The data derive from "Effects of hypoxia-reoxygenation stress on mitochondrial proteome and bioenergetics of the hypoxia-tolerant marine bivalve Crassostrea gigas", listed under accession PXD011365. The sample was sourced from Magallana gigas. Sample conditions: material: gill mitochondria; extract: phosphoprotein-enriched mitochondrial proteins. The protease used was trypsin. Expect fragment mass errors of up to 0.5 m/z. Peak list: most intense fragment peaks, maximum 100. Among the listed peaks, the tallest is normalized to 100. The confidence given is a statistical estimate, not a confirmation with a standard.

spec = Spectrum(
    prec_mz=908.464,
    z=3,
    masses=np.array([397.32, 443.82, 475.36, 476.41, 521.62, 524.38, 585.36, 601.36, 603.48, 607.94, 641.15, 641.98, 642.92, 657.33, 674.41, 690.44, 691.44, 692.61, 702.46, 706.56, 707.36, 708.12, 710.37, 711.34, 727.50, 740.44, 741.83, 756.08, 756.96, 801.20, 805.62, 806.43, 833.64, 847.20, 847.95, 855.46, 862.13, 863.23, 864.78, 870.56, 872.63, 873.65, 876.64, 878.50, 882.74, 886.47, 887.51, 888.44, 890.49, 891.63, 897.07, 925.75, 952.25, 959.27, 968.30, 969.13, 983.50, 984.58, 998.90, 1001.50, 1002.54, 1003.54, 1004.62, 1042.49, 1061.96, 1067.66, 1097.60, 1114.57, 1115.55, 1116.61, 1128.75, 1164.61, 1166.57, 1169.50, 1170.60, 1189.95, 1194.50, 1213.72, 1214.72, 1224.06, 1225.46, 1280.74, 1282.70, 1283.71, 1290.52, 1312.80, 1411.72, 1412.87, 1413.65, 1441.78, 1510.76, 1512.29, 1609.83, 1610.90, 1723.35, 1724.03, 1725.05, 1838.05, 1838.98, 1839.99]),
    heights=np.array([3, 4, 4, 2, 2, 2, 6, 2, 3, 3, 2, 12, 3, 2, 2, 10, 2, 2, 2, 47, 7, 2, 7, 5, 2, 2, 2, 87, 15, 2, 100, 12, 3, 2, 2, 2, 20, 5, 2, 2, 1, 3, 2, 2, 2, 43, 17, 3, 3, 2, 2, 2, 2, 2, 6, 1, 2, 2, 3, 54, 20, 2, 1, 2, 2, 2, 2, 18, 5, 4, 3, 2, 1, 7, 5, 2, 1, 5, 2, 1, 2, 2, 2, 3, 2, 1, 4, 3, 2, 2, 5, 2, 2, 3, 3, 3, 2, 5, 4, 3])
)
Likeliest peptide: LPADPDTPAYQIEVVLDPVSQEAQK
ID confidence: very strong
Molecular formula: C121H191N29O42
Cleavages seen: 12 of 24
Neutral mass: 2722.370 Da
Residues the ladder does not order: L1-D4, P5-T7, P8-A9, Y10-Q11, P18-V19, S20-Q21, E22-K25
Assigned peaks:
m/z 475.36: y4
m/z 690.44: y6
m/z 886.47: y8
m/z 443.82: y8^2
m/z 1001.50: y9
m/z 1114.57: y10
m/z 1213.72: y11
m/z 1441.78: y13
m/z 397.32: b4
m/z 710.37: b7
m/z 878.50: b9
m/z 1169.50: b11
m/z 1282.70: b12
m/z 641.98: b12^2
m/z 1411.72: b13
m/z 706.56: b13^2
m/z 1510.76: b14
m/z 756.08: b14^2
m/z 1609.83: b15
m/z 805.62: b15^2
m/z 862.13: b16^2
m/z 1838.05: b17
m/z 476.41: y4 13C
m/z 691.44: y6 13C
m/z 887.51: y8 13C
m/z 1002.54: y9 13C
m/z 1170.60: b11 13C
m/z 1214.72: y11 13C
m/z 1412.87: b13 13C
m/z 1838.98: b17 13C